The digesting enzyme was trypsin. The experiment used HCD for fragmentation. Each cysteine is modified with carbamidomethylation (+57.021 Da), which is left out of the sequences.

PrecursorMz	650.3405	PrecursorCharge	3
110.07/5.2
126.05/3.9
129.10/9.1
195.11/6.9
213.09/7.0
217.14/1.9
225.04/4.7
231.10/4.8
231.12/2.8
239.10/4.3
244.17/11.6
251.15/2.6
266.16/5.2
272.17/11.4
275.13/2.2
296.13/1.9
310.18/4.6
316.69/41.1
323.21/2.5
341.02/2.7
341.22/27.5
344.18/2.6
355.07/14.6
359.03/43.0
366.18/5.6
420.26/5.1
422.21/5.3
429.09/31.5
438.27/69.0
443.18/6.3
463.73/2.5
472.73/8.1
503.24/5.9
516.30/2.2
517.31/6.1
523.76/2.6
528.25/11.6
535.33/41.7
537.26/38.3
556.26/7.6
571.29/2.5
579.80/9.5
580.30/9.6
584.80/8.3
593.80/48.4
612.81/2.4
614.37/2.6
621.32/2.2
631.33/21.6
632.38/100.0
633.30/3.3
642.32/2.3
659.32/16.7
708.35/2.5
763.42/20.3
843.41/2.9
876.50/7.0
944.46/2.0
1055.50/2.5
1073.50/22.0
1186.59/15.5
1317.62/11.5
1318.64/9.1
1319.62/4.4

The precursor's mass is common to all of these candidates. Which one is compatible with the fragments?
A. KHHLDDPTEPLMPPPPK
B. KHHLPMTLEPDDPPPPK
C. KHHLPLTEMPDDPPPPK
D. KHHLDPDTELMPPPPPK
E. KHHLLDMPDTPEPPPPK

The answer is KHHLDPDTELMPPPPPK, option D. Matched ions (b and y): 15 for A, 6 for B, 6 for C, 21 for D and 6 for E.

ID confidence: 0.99
Peak labels: Imm-H = 110.07 | y1-H2O = 129.10 | internal-PP = 195.11 | internal-DP = 213.09 | internal-TE = 231.10 | y2 = 244.17 | internal-HL = 251.15 | b2 = 266.16 | internal-HH = 275.13 | y6^2 = 316.69 | y3-H2O = 323.21 | y3 = 341.22 | internal-TEL = 344.18 | internal-HLD = 366.18 | y4-H2O = 420.26 | b7^2 = 422.21 | y4 = 438.27 | internal-PDTE = 443.18 | b8-H2O^2 = 463.73 | b8^2 = 472.73 | internal-HHLD = 503.24 | b4 = 516.30 | b9-H2O^2 = 528.25 | y5 = 535.33 | b9^2 = 537.26 | internal-PDTEL = 556.26 | b10-H2O^2 = 584.80 | b10^2 = 593.80 | b5 = 631.33 | y6 = 632.38 | b11^2 = 659.32 | y13-H2O^2 = 708.35 | y7 = 763.42 | b7 = 843.41 | y8 = 876.50 | b8 = 944.46 | b9-H2O = 1055.50 | b9 = 1073.50 | b10 = 1186.59 | b11 = 1317.62